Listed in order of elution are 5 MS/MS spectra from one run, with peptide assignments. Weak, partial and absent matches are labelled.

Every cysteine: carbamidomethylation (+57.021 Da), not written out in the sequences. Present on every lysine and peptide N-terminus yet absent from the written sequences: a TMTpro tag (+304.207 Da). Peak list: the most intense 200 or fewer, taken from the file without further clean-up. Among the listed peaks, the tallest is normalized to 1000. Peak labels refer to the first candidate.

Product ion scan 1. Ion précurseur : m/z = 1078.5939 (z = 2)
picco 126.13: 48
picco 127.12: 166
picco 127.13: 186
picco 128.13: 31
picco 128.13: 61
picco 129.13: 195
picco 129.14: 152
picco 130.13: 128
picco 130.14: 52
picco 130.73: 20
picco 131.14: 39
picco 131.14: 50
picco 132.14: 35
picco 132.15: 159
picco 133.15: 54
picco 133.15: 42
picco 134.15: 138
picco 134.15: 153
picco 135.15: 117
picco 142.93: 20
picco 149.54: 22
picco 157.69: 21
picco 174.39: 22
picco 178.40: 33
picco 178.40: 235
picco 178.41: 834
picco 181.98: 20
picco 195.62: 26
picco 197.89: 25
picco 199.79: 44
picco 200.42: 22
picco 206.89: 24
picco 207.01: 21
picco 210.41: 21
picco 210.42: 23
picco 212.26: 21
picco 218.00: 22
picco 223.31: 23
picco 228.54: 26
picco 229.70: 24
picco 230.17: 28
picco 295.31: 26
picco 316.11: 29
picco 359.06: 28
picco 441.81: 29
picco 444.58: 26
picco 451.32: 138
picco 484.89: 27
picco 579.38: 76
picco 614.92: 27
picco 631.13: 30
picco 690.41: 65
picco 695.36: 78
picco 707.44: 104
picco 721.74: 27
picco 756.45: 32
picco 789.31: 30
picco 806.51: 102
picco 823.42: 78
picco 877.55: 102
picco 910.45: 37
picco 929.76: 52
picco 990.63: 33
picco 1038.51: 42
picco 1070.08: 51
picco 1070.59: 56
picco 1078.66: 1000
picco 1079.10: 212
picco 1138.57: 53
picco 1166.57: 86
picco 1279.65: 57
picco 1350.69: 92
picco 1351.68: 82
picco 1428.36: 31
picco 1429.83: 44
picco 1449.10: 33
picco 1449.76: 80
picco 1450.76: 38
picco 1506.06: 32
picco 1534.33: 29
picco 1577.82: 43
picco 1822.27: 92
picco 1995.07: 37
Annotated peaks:
451.32,y1
579.38,y2
707.44,y3
806.51,y4
877.55,y5
990.63,y6
695.36,b4
823.42,b5
910.45,b6
1038.51,b7
1166.57,b8
1279.65,b9
1350.69,b10
1449.76,b11
1577.82,b12
690.41,y3-NH3
1138.57,a8
1070.08,parent-NH3++
126.13,reporter
127.12,reporter
127.13,reporter
128.13,reporter
128.13,reporter
129.13,reporter
129.14,reporter
130.13,reporter
130.14,reporter
131.14,reporter
131.14,reporter
132.14,reporter
132.15,reporter
133.15,reporter
133.15,reporter
134.15,reporter
134.15,reporter
135.15,reporter
1070.59,parent-NH3++ M+1
1351.68,b10 M+1
1450.76,b11 M+1
Putative peptide: STSDQSQQLAVQQK - 99%
Modifications: only the fixed ones | Calculated mass: 2155.1730 Da | Precursor error: +0.1 ppm | Share of listed intensity explained: 49% | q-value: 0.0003 | Source protein: Protein strawberry notch homolog 1 (SBNO1, A3KN83)

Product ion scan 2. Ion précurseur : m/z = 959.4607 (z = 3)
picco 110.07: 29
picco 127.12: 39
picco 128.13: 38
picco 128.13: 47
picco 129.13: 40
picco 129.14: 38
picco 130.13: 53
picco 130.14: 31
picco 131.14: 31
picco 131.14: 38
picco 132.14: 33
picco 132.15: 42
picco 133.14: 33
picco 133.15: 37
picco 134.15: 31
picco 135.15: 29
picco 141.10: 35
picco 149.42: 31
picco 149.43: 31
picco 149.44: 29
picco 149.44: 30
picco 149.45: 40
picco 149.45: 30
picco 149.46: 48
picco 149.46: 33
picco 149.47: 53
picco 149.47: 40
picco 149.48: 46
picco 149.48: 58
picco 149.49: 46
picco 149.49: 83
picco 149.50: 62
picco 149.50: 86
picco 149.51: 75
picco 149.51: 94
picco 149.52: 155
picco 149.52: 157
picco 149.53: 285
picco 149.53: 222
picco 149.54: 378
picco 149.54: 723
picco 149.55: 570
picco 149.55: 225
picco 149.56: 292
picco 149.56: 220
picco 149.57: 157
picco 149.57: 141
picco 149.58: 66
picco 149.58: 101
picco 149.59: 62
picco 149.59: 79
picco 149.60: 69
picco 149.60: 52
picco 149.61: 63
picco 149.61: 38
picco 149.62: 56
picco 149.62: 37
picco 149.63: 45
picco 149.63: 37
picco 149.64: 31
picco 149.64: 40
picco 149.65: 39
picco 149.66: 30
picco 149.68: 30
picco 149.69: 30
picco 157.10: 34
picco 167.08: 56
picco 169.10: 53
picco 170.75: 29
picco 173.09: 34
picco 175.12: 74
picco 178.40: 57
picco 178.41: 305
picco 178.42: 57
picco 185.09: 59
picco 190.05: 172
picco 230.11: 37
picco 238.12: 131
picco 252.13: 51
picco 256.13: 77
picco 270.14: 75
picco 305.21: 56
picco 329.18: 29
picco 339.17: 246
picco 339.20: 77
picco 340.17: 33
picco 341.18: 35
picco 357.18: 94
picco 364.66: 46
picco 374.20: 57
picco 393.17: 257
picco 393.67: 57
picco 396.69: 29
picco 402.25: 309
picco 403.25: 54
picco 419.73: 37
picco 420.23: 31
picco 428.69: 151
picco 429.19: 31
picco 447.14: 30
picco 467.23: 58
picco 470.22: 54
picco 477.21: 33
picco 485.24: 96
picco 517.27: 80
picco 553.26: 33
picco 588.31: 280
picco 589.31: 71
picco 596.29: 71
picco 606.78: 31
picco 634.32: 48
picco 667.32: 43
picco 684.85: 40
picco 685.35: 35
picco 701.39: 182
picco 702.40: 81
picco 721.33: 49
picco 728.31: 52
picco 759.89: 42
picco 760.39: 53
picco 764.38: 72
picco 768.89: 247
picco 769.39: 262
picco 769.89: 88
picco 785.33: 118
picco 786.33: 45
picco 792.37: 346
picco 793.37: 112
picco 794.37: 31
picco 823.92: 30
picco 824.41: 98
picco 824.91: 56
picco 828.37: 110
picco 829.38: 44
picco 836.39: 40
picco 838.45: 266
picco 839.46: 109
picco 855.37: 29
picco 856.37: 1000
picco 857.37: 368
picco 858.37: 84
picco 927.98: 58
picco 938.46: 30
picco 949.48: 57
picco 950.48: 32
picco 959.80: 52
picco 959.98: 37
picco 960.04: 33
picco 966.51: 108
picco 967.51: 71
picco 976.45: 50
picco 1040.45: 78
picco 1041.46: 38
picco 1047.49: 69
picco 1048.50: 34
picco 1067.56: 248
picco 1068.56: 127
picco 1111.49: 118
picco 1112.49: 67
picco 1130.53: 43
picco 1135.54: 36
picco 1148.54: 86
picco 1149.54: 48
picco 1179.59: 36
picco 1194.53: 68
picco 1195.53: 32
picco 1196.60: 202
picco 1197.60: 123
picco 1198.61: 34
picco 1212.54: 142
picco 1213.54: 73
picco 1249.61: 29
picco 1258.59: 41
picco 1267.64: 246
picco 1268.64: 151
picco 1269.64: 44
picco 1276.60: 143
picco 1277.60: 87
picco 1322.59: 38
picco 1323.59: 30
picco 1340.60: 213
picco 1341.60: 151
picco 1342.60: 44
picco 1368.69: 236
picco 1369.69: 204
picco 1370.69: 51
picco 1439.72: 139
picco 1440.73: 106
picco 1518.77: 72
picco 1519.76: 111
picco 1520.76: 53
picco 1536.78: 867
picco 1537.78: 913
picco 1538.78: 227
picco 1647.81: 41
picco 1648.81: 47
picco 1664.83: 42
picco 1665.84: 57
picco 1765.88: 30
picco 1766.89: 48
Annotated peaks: none made
Putative peptide: no confident match

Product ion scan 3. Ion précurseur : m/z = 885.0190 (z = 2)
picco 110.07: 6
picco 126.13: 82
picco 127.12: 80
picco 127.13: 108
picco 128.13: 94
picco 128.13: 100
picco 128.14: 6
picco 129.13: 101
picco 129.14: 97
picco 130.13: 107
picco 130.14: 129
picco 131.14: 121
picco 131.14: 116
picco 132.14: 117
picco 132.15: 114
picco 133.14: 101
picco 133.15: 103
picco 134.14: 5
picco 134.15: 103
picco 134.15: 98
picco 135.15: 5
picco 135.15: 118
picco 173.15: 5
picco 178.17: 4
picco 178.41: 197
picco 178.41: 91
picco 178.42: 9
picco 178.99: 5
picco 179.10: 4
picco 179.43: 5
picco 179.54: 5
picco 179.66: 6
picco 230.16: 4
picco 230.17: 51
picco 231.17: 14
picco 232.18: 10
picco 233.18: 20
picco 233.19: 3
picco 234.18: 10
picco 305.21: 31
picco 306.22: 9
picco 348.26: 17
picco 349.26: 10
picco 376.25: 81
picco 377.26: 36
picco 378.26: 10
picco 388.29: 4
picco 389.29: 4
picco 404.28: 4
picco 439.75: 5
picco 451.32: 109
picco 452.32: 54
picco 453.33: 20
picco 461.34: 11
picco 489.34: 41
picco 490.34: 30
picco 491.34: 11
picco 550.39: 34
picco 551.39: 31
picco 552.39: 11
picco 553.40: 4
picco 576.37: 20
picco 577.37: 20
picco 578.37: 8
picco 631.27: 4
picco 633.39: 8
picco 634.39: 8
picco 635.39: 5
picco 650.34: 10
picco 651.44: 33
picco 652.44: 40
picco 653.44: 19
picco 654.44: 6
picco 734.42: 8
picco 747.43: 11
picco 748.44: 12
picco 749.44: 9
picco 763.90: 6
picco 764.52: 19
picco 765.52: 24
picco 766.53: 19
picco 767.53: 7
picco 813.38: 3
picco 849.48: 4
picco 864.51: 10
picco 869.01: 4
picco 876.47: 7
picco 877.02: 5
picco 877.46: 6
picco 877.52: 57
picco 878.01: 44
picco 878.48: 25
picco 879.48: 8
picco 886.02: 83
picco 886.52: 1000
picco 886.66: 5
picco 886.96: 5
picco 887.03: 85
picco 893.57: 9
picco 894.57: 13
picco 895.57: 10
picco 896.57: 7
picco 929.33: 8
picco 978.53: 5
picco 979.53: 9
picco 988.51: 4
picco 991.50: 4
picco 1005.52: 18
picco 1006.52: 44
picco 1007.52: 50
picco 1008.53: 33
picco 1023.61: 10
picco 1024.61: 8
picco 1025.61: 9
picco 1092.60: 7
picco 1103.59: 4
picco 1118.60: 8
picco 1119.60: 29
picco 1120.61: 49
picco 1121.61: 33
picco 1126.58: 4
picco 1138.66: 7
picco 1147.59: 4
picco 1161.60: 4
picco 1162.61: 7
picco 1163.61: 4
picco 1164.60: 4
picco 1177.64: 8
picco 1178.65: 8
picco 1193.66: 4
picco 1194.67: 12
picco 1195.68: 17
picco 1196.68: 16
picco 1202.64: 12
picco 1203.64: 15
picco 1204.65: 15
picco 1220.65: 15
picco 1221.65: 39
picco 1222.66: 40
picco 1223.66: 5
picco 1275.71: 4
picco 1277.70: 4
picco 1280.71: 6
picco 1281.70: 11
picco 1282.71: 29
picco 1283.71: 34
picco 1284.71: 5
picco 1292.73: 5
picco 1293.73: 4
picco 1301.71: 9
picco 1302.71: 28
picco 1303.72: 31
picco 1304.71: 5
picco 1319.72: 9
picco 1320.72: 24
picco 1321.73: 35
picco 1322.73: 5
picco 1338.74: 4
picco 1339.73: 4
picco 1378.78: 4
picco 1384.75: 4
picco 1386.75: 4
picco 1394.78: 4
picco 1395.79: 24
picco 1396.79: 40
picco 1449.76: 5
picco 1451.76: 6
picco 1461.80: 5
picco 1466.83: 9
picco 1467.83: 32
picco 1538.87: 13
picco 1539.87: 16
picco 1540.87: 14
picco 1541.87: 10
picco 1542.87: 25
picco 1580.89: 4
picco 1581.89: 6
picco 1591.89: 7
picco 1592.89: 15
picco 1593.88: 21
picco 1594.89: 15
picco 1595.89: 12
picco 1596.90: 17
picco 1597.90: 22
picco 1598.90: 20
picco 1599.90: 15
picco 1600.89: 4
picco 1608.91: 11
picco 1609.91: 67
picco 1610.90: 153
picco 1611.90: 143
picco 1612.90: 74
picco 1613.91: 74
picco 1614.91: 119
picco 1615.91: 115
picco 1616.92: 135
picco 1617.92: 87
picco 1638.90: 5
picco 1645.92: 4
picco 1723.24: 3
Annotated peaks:
451.32,y1
550.39,y2
651.44,y3
764.52,y4
893.57,y5
1280.71,y9
376.25,b1
489.34,b2
576.37,b3
633.39,b4
747.43,b5
876.47,b6
1005.52,b7
1118.60,b8
348.26,a1
461.34,a2
305.21,intact tag
126.13,reporter
127.12,reporter
127.13,reporter
128.13,reporter
128.13,reporter
128.14,reporter
129.13,reporter
129.14,reporter
130.13,reporter
130.14,reporter
131.14,reporter
131.14,reporter
132.14,reporter
132.15,reporter
133.14,reporter
133.15,reporter
134.14,reporter
134.15,reporter
134.15,reporter
135.15,reporter
135.15,reporter
306.22,intact tag M+1
377.26,b1 M+1
378.26,b1 M+2
452.32,y1 M+1
453.33,y1 M+2
Putative peptide: ALSGNEELTVK - 99%
Modifications: only the fixed ones | Calculated mass: 1768.0228 Da | Precursor error: +0.4 ppm | Share of listed intensity explained: 37% | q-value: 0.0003 | Source protein: Endoplasmin (HSP90B1, P14625)

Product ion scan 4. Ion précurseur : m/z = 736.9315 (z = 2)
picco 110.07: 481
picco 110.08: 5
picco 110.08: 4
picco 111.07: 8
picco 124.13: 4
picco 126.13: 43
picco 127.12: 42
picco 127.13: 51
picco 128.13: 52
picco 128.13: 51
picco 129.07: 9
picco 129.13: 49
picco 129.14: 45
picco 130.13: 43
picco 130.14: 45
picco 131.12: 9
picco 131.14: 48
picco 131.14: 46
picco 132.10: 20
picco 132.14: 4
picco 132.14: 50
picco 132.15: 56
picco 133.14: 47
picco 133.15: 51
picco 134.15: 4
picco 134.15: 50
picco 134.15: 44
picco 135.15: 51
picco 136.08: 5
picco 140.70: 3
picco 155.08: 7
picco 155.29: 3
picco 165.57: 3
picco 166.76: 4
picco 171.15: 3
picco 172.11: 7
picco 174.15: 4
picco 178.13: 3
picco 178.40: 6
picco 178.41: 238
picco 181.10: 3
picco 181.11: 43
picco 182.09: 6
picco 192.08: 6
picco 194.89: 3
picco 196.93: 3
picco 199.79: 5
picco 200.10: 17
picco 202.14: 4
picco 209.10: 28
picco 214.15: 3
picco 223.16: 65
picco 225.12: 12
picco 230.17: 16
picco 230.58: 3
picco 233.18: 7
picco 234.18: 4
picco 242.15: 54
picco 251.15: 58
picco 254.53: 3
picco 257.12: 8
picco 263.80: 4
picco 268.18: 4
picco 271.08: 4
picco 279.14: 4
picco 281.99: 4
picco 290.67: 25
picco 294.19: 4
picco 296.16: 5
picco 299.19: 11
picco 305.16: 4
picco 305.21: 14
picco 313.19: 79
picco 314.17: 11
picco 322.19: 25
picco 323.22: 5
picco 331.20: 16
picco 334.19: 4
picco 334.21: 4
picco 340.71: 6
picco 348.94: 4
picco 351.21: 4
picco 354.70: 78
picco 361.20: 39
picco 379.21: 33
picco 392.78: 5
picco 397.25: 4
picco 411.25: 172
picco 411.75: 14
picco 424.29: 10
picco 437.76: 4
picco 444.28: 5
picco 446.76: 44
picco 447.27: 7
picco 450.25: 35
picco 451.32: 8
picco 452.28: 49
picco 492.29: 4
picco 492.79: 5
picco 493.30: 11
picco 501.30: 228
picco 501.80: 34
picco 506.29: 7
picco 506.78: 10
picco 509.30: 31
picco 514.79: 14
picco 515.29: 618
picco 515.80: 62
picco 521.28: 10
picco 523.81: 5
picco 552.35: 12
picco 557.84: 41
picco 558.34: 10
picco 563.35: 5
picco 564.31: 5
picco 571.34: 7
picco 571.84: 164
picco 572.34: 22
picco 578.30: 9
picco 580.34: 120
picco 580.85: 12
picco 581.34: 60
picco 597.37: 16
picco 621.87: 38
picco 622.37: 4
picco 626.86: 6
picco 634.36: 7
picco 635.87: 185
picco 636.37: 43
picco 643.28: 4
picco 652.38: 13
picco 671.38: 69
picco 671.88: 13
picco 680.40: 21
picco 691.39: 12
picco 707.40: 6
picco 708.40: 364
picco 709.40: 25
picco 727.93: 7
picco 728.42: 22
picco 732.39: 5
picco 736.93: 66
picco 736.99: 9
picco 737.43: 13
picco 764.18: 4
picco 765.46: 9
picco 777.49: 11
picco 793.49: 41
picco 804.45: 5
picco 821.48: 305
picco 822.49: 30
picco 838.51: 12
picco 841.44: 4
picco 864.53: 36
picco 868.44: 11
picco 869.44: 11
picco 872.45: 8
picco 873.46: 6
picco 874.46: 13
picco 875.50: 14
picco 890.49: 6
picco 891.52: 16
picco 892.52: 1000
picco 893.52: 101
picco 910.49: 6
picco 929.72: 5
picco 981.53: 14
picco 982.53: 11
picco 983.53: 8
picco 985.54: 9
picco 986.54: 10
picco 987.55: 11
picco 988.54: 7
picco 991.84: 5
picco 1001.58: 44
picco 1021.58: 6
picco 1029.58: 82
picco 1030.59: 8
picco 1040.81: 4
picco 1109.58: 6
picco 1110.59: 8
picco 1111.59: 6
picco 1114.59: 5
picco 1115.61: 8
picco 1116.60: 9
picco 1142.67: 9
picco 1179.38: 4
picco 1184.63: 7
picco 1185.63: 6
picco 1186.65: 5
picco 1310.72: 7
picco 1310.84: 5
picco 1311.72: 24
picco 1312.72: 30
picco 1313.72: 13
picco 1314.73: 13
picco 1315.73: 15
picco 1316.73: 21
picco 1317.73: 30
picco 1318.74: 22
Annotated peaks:
331.20,y3
444.28,y4
581.34,y5
652.38,y6
765.46,y7
1021.58,y10
452.28,b1
509.30,b2
580.34,b3
708.40,b4
821.48,b5
892.52,b6
1029.58,b7
515.29,b7++
1142.67,b8
571.84,b8++
635.87,b9++
671.38,b10++
313.19,y3-H2O
314.17,y3-NH3
564.31,y5-NH3
804.45,b5-NH3
875.50,b6-NH3
506.29,b7-H2O++
506.78,b7-NH3++
626.86,b9-H2O++
424.29,a1
552.35,a3
680.40,a4
793.49,a5
864.53,a6
1001.58,a7
727.93,parent-H2O++
728.42,parent-NH3++
736.93,parent++
129.07,int(GA)
172.11,int(AQ-CO)
181.11,int(AH-CO)
200.10,int(AQ)
209.10,int(AH)
214.15,int(QL-CO)
223.16,int(HI-CO)
242.15,int(QL)
251.15,int(HI)
257.12,int(GAQ)
322.19,int(LAH)
379.21,int(HIQ)
450.25,int(QLAH)
110.07,imm. H
305.21,intact tag
126.13,reporter
127.12,reporter
127.13,reporter
128.13,reporter
128.13,reporter
129.13,reporter
129.14,reporter
130.13,reporter
130.14,reporter
131.14,reporter
131.14,reporter
132.14,reporter
132.14,reporter
132.15,reporter
133.14,reporter
133.15,reporter
134.15,reporter
134.15,reporter
134.15,reporter
135.15,reporter
111.07,imm. H M+1
515.80,b7++ M+1
572.34,b8++ M+1
636.37,b9++ M+1
671.88,b10++ M+1
709.40,b4 M+1
737.43,parent++ M+1
822.49,b5 M+1
893.52,b6 M+1
1030.59,b7 M+1
Putative peptide: FGAQLAHIQAL - 99%
Modifications: only the fixed ones | Calculated mass: 1471.8472 Da | Precursor error: +0.9 ppm | Share of listed intensity explained: 76% | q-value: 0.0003 | Source protein: Keratin, type I cytoskeletal 19 (KRT19, P08727)

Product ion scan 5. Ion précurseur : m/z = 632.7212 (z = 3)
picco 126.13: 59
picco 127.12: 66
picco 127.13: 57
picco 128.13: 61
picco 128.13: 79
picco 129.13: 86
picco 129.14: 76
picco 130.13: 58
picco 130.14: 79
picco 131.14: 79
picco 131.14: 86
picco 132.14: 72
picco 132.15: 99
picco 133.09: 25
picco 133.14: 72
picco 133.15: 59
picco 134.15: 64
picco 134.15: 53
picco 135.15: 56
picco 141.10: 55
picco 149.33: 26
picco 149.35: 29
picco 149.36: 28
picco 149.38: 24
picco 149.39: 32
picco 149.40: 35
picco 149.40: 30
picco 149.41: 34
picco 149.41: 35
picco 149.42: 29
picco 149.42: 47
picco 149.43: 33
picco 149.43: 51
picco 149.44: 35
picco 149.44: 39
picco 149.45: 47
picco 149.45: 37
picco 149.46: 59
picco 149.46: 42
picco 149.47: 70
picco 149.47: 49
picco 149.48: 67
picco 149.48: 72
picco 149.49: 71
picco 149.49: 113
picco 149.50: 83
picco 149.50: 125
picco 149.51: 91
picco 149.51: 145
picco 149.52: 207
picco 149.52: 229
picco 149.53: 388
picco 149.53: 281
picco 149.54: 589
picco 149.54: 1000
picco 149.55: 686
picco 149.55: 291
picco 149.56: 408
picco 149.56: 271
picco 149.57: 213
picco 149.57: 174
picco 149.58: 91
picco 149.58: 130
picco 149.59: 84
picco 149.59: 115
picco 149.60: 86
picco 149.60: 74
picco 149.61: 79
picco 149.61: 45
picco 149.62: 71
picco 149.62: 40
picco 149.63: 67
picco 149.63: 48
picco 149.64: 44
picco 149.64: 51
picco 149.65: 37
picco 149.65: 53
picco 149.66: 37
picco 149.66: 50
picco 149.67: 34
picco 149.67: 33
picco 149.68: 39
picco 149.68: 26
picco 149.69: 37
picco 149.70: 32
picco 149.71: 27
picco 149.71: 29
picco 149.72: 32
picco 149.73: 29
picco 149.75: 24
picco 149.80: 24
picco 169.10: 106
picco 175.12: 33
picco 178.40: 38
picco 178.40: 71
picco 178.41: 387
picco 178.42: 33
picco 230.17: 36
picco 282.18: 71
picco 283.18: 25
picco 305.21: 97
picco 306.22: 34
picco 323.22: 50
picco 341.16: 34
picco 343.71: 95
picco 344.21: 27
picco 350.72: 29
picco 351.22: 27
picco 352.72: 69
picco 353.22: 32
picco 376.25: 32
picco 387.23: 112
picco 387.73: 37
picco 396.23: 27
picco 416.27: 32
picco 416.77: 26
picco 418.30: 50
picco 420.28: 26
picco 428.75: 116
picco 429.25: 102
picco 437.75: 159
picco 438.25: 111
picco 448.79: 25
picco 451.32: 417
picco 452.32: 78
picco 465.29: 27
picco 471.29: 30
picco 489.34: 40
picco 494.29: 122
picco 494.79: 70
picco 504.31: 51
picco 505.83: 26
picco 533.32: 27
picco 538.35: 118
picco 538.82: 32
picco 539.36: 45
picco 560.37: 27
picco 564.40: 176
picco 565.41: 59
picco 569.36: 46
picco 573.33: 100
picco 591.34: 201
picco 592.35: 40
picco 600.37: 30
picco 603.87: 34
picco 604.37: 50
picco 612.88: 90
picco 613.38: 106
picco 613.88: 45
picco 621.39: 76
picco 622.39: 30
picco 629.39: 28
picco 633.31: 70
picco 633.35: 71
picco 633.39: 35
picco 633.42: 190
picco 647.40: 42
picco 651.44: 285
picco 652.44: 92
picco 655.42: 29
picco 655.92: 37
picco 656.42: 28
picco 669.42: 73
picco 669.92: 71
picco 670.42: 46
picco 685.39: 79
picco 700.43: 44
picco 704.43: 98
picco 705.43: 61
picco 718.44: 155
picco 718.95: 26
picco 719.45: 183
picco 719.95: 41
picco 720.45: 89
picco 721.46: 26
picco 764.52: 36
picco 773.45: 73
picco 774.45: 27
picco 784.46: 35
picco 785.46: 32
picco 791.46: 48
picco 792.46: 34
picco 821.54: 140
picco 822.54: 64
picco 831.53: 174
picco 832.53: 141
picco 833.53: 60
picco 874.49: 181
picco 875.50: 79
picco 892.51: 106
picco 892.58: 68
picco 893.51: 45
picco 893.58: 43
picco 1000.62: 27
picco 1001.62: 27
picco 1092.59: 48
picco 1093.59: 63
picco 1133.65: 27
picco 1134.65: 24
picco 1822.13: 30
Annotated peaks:
451.32,y1
538.35,y2
685.39,y3
784.46,y4
533.32,y7++
418.30,b1
489.34,b2
560.37,b3
647.40,b4
718.44,b5
831.53,b6
621.39,y3-CH4SO
720.45,y4-CH4SO
629.39,b4-H2O
700.43,b5-H2O
305.21,intact tag
126.13,reporter
127.12,reporter
127.13,reporter
128.13,reporter
128.13,reporter
129.13,reporter
129.14,reporter
130.13,reporter
130.14,reporter
131.14,reporter
131.14,reporter
132.14,reporter
132.15,reporter
133.14,reporter
133.15,reporter
134.15,reporter
134.15,reporter
135.15,reporter
306.22,intact tag M+1
452.32,y1 M+1
539.36,y2 M+1
622.39,y3-CH4SO M+1
721.46,y4-CH4SO M+1
785.46,y4 M+1
832.53,b6 M+1
833.53,b6 M+2
Putative peptide: LAASALPALVM[Oxidation]SK - 90%
Modifications: oxidation on M11 | Calculated mass: 1895.1411 Da | Precursor error: +0.4 ppm | Share of listed intensity explained: 19% | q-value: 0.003 | Source protein: Large ribosomal subunit protein uL4 (RPL4, P36578)

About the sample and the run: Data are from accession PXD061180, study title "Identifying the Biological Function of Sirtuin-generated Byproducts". The origin of the sample is Homo sapiens. Recorded for this sample: strain: HCT116; material: cell lysate; extract: soluble fraction after 48-58 °C heat gradient; multiplexed treatments: water control, O-acetyl-ADP-ribose, ADP-ribose, nicotinamide, NAD, AMP (1 mM each). The digestion used trypsin. Setup: Orbitrap Fusion Lumos, HCD.